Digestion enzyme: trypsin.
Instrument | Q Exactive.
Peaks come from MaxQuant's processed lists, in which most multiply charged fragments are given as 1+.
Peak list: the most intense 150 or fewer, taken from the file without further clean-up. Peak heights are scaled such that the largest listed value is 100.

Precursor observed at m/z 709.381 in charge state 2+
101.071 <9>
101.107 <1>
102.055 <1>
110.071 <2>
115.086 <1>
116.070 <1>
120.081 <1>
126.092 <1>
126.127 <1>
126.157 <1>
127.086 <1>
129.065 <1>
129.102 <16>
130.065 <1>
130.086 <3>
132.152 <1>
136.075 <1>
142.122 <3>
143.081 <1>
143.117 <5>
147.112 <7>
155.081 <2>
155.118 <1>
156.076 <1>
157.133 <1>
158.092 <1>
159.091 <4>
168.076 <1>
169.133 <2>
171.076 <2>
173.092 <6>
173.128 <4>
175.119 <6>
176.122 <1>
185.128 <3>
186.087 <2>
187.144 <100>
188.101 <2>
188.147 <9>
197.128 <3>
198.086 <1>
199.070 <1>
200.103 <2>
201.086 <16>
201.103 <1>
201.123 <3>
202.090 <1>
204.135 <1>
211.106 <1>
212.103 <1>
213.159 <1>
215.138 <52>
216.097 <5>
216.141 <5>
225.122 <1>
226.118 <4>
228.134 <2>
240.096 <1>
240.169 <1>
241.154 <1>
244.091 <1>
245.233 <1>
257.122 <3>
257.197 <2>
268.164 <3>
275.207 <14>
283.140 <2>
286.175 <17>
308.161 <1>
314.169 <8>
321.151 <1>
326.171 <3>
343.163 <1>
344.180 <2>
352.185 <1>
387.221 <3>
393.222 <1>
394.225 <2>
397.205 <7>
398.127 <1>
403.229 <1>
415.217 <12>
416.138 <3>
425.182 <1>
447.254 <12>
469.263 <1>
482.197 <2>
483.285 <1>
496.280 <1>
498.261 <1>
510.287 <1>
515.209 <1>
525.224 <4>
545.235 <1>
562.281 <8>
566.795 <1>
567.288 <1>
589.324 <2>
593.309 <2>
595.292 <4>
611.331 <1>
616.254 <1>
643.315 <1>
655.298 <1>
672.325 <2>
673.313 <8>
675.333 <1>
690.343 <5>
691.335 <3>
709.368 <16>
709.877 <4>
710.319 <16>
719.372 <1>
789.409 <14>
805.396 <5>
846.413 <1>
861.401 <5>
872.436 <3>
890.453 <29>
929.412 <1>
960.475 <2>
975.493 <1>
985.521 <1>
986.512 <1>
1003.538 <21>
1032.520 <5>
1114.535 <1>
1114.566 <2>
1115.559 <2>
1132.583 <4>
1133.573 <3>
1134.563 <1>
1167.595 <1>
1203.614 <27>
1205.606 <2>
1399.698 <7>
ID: TLAELTVQDGDKK
Confidence: very high
PTMs: none; Explained intensity: 73%; Backbone bonds with an ion: 10 of 12; Precursor neutral mass: 1416.747 Da; Stretches of unproven order: T1-L2, G10-D11
Explained peaks:
101.07  immonium Q
101.11  immonium K
102.06  immonium E
129.10  y1-H2O
130.09  y1-NH3
147.11  y1
157.13  int. LA-CO
173.09  int. AE-CO
173.13  int. TV-CO
185.13  int. LA
187.14  a2
188.15  a2 isotope
197.13  b2-H2O
201.09  int. AE
201.12  int. TV
202.09  int. AE isotope
215.14  b2
216.10  int. QD-CO
216.14  b2 isotope
228.13  int. VQ
244.09  int. QD
257.20  y2-H2O
268.16  b3-H2O
275.21  y2
286.18  b3
314.17  int. LAE
326.17  int. ELT-H2O
343.16  int. VQD
344.18  int. ELT
387.22  a4
397.21  b4-H2O
415.22  b4
416.14  int. QDGD
447.25  y4
510.29  b5-H2O
562.28  y5
566.80  y10²⁺
593.31  y11-H2O²⁺
672.33  y6-H2O
673.31  y6-NH3
690.34  y6
789.41  y7
872.44  y8-H2O
890.45  y8
985.52  y9-H2O
986.51  y9-NH3
1003.54  y9
1114.57  y10-H2O
1115.56  y10-H2O isotope
1132.58  y10
1203.61  y11